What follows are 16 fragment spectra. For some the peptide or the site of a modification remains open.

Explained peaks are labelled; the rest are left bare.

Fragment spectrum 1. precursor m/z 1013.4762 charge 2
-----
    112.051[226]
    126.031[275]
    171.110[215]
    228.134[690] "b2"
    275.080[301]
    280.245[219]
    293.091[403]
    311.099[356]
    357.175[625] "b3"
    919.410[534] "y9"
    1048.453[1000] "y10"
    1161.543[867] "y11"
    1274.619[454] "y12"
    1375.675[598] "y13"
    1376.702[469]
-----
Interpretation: VQEYMTLLENGGDDSNLK (confidence 0.90)

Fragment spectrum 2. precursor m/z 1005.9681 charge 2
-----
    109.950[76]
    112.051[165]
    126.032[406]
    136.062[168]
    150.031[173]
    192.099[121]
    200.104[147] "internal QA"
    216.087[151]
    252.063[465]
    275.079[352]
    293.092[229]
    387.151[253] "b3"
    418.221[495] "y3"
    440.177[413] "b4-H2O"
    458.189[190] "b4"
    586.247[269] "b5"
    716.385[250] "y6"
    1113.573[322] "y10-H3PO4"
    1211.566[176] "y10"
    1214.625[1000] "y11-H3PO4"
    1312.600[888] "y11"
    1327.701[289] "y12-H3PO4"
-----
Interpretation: EEQAQITSQVT[+79.9663]GQIGWR (confidence 0.65); alternatively EEQAQITS[+79.9663]QVTGQIGWR (confidence 0.25)

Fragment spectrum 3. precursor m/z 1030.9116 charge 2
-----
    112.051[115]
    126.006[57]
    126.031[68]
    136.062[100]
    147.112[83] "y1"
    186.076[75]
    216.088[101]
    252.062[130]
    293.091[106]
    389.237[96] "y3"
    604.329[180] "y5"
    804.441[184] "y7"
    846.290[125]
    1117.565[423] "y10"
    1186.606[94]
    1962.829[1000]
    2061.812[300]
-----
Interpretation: WGDC[+57.0215]EES[+79.9663]PSESITNLEK (confidence 0.90)

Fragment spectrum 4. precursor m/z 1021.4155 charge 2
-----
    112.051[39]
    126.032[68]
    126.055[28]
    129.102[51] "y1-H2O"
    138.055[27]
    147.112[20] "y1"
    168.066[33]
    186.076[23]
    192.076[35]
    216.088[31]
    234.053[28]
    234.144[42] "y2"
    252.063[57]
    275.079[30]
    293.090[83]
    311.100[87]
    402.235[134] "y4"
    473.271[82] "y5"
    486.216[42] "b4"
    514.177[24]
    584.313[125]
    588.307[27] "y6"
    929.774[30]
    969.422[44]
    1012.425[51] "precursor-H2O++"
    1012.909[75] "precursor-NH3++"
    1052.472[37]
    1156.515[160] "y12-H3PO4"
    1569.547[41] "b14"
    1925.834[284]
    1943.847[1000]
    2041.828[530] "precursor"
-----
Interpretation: [+42.0106]-AEKDTNSPSS[+79.9663]GEEDAPASK (confidence 0.35); alternatively [+42.0106]-AEKDTNS[+79.9663]PSSGEEDAPASK (confidence 0.25); alternatively [+42.0106]-AEKDTNSPS[+79.9663]SGEEDAPASK (confidence 0.25)

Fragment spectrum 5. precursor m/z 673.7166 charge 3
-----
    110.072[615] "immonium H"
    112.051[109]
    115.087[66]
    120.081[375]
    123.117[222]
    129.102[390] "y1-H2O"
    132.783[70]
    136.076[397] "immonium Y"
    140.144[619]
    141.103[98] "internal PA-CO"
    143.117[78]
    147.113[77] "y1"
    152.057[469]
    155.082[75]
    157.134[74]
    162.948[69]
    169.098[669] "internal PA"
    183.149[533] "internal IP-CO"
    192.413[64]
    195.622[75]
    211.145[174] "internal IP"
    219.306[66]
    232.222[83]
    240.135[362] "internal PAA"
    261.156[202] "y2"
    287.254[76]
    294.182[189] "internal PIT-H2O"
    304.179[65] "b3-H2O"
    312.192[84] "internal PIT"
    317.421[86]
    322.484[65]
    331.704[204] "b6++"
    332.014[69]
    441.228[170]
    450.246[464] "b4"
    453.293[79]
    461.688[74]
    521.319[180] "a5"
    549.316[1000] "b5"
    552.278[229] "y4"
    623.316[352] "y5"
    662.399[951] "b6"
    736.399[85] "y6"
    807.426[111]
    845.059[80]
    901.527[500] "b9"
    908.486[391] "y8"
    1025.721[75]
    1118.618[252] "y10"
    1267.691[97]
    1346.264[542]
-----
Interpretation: HAIQVIPAAPITALAYQNK (confidence 0.99)

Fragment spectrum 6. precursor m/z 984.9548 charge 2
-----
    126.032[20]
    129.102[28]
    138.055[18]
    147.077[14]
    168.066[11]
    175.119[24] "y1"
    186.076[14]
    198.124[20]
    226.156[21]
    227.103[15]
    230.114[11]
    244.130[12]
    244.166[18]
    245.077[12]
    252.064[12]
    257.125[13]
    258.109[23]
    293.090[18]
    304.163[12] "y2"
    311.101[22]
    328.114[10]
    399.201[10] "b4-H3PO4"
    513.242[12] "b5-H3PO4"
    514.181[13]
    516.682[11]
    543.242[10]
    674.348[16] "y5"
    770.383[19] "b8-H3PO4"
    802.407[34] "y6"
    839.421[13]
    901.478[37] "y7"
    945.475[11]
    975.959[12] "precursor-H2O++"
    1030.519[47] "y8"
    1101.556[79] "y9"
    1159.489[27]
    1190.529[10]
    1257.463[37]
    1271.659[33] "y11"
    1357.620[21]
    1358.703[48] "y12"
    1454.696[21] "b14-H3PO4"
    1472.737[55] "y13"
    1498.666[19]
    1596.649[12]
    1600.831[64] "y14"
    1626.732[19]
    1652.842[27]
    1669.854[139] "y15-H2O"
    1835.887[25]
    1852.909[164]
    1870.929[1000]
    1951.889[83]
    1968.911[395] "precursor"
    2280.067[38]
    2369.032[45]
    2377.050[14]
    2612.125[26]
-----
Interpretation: S[+79.9663]NSKNSGLAEVQQEIER (confidence 0.75); alternatively SNS[+79.9663]KNSGLAEVQQEIER (confidence 0.20)

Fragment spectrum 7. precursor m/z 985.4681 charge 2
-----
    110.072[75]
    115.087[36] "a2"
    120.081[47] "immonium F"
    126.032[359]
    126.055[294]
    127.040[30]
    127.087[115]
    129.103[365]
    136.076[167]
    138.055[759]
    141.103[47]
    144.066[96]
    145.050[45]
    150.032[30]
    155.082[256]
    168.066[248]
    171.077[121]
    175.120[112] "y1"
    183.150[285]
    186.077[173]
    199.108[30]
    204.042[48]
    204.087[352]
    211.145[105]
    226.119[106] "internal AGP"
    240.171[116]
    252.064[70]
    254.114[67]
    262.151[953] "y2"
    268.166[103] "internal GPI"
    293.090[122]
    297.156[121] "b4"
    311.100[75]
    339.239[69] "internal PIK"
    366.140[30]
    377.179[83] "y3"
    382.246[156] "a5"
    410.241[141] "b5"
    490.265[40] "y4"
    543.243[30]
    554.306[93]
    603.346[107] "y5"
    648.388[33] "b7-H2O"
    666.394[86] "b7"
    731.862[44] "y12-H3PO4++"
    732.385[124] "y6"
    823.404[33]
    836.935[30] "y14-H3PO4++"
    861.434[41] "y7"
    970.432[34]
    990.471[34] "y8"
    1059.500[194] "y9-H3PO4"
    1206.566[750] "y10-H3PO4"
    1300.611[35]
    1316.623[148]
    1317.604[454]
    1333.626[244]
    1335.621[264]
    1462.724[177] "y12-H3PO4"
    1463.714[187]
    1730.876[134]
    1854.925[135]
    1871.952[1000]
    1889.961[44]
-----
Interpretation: AAGPIKQFS[+79.9663]EEEILDSR (confidence 0.99)

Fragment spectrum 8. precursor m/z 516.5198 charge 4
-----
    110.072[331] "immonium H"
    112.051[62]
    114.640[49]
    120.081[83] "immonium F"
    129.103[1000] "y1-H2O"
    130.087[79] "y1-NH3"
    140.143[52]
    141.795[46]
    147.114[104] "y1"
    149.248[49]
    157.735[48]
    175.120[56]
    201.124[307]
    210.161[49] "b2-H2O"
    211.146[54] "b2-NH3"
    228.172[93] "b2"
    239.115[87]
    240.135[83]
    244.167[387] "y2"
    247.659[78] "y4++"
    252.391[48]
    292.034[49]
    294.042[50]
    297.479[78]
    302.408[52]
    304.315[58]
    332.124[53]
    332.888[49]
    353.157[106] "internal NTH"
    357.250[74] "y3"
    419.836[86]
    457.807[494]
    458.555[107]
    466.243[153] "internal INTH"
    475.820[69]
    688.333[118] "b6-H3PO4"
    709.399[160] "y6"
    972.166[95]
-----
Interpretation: KVS[+79.9663]FDEKVEVINTHLPK (confidence 0.90)

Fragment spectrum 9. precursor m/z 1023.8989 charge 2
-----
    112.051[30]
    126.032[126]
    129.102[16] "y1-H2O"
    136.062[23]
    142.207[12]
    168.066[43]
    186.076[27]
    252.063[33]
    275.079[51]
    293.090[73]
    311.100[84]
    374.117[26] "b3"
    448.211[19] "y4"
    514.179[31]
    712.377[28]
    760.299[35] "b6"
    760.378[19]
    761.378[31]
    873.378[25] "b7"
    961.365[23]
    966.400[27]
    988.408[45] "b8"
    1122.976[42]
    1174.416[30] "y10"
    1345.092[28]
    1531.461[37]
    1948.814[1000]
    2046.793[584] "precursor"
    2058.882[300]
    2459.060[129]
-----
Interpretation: [+42.0106]-SEDEKEIDLES[+79.9663]SDDADK (confidence 0.50); alternatively [+42.0106]-SEDEKEIDLESS[+79.9663]DDADK (confidence 0.40)

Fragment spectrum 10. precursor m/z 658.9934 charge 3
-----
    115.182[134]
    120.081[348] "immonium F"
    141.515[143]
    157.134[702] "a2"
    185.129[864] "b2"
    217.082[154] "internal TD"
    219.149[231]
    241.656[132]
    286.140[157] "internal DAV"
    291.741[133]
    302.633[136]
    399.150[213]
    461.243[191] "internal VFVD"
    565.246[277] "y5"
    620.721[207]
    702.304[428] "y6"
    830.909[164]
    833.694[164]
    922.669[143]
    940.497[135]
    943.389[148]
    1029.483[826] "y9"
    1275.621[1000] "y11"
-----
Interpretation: LAETDAVFVDVIHTDSDK (confidence 0.90)

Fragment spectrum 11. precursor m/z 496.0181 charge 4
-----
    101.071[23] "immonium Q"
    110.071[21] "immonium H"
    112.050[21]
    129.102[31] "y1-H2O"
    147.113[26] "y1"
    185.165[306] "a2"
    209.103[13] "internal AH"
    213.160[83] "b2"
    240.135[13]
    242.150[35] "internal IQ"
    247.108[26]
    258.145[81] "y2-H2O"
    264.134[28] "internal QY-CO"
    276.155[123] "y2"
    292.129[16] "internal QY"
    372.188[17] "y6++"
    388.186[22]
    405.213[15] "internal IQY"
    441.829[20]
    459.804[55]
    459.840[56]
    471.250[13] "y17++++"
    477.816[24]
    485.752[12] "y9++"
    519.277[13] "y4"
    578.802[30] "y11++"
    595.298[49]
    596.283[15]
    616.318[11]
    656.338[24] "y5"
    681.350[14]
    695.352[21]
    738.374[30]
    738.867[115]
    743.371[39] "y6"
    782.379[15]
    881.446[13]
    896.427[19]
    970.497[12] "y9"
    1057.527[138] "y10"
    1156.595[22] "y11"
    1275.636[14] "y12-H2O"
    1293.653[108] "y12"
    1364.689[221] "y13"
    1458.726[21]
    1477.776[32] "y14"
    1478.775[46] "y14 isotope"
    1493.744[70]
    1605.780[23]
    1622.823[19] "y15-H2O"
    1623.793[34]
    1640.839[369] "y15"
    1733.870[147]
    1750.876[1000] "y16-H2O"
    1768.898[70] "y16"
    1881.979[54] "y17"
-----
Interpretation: VIQYLAHVSGGLSHKDEK (confidence 0.99)

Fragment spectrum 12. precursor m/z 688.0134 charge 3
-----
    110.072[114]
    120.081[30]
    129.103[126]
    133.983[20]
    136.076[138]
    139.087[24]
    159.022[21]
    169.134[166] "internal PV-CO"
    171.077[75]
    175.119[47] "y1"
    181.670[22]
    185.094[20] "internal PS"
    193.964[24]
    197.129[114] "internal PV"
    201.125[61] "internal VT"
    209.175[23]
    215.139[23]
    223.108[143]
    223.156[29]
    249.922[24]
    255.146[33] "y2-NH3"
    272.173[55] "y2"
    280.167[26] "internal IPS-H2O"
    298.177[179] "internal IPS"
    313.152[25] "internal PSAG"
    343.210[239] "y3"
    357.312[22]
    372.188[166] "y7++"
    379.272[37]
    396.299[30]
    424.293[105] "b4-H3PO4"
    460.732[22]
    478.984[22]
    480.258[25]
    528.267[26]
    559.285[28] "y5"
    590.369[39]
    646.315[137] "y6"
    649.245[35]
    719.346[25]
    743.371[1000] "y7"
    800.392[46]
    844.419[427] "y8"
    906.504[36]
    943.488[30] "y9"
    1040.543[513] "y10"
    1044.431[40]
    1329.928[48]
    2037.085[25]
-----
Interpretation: KIS[+79.9663]IPSAGSTPVTPSTDAPR (confidence 0.30); alternatively KISIPSAGST[+79.9663]PVTPSTDAPR (confidence 0.25); alternatively KISIPSAGS[+79.9663]TPVTPSTDAPR (confidence 0.25); alternatively KISIPS[+79.9663]AGSTPVTPSTDAPR (confidence 0.20)

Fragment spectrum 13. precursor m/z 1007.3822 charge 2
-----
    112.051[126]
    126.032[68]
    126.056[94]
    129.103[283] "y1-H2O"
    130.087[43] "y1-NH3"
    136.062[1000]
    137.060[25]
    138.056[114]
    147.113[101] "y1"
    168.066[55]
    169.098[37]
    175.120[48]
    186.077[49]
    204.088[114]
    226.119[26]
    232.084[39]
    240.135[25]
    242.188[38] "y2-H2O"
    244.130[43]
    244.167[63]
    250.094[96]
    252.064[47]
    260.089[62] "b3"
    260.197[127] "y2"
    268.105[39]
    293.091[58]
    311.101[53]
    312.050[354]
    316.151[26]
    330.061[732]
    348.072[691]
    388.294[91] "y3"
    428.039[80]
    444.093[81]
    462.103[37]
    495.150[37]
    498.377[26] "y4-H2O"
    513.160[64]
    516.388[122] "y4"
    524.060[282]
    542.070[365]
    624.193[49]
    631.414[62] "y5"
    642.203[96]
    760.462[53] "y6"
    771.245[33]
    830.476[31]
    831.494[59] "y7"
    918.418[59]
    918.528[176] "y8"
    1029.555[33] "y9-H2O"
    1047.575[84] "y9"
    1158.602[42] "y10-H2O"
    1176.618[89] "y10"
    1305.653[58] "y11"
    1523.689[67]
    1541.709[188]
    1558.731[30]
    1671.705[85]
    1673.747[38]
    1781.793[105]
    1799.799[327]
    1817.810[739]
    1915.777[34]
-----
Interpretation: SGDS[+79.9663]S[+79.9663]DEEESAEDKKLK (confidence 0.85); alternatively something unlisted (confidence 0.15)

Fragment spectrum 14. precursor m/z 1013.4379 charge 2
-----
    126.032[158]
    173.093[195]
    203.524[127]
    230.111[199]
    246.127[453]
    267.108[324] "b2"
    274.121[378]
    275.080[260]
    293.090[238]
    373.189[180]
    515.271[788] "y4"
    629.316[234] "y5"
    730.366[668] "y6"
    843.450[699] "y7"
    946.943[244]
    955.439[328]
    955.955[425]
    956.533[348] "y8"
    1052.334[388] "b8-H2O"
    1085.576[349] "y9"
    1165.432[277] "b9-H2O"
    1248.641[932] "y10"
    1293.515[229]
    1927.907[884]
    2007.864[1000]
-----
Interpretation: EHS[+79.9663]DTQYEILTNPGWR (confidence 0.80); alternatively EHSDT[+79.9663]QYEILTNPGWR (confidence 0.15)

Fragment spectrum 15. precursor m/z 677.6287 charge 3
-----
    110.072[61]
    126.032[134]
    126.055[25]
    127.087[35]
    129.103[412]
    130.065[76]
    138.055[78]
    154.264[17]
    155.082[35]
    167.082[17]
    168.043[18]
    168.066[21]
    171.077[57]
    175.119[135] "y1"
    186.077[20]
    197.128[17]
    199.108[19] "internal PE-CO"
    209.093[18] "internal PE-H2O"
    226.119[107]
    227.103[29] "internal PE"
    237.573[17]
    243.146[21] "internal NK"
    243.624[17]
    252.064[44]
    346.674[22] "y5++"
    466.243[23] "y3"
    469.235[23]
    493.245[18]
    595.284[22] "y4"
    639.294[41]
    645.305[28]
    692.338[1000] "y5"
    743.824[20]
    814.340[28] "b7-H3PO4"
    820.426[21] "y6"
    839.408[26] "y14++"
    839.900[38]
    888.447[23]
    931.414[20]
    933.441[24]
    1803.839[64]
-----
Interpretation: S[+79.9663]WGDRTEGQNKPEYQR (confidence 0.90)

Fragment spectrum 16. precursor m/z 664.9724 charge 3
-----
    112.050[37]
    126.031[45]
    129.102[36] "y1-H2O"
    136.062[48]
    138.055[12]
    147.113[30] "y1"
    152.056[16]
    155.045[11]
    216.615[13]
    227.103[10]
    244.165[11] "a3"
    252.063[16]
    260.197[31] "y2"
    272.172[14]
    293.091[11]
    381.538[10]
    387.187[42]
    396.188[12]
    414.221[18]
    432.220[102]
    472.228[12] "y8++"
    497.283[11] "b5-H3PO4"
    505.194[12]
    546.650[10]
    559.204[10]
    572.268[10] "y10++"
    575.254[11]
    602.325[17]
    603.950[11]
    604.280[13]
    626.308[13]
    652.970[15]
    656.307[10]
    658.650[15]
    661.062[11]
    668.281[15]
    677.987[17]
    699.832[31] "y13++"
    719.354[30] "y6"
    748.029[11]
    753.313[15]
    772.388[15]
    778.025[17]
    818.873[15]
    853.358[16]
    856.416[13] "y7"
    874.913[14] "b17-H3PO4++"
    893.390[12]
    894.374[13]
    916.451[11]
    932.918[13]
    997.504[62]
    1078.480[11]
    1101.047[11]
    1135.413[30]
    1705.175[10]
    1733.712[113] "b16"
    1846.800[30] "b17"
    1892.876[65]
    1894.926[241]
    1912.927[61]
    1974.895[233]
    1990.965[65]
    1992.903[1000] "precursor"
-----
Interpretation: LGTRS[+79.9663]PSAAESHSENELK (confidence 0.80); alternatively LGT[+79.9663]RSPSAAESHSENELK (confidence 0.05)

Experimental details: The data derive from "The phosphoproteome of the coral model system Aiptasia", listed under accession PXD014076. Species sampled: Exaiptasia diaphana. Digestion: trypsin. Fragment peaks have been charge-reduced to 1+ wherever their charge could be determined.